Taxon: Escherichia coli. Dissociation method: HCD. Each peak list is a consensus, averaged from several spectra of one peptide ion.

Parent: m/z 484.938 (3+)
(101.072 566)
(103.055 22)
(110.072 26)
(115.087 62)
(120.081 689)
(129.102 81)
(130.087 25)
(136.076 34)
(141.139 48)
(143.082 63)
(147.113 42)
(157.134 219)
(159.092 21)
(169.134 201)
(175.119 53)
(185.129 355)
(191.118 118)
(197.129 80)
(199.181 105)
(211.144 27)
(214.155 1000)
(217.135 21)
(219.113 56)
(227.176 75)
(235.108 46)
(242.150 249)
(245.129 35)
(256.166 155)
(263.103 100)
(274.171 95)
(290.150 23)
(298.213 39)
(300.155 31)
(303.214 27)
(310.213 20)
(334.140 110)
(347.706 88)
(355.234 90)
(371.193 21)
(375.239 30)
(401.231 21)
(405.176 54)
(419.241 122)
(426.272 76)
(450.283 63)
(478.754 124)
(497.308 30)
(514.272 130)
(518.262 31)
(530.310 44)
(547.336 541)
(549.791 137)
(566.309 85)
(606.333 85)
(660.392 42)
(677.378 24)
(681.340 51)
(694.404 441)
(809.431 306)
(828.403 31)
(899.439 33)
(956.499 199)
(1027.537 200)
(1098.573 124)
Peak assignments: y1 +K 147.11 | y2 +R 303.21 | y3 +F 450.28 | y4 +P 547.34 | y4^2+ 274.17 | y5 +F 694.40 | y5^2+ 347.71 | y6 +D 809.43 | y7 +F 956.50 | y7^2+ 478.75 | y8 +A 1027.54 | y8^2+ 514.27 | y9 +A 1098.57 | y9^2+ 549.79 | y10^2+ +L 606.33 | b2 +(cam)-AL 242.15 | b3 +L 355.23 | b4 +A 426.27 | b5 +A 497.31 | y1-H2O 129.10 | y1-NH3 130.09 | y3-NH3^2+ 217.14 | y4-NH3 530.31 | y5-NH3 677.38 | a1 101.07 | a2 214.16 | internal AA-CO 115.09 | internal AA 143.08 | internal LA-CO 157.13 | internal LA 185.13 | internal AF-CO 191.12 | internal LL-CO 199.18 | internal AF 219.11 | internal LL 227.18 | internal FD-CO 235.11 | internal FP 245.13 | internal LAA 256.17 | internal FD 263.10 | internal AAF 290.15 | internal LLA 298.21 | internal AFD 334.14 | internal PFR 401.23 | internal AAFD 405.18 | immonium F 120.08
ID: (cam)-ALLAAFDFPFRK
Estimated confidence: 0.99
PTMs: carbamidomethylation on the N-terminus
Formula: C71H105N17O16
Theoretical neutral mass: 1451.7925 Da
Matched intensity: 88%
Bond coverage: 10 of 11
Source protein: Large ribosomal subunit protein uL5 (rplE, P62399)
Position in protein: 168-179
Stretches of unproven order: A1-L2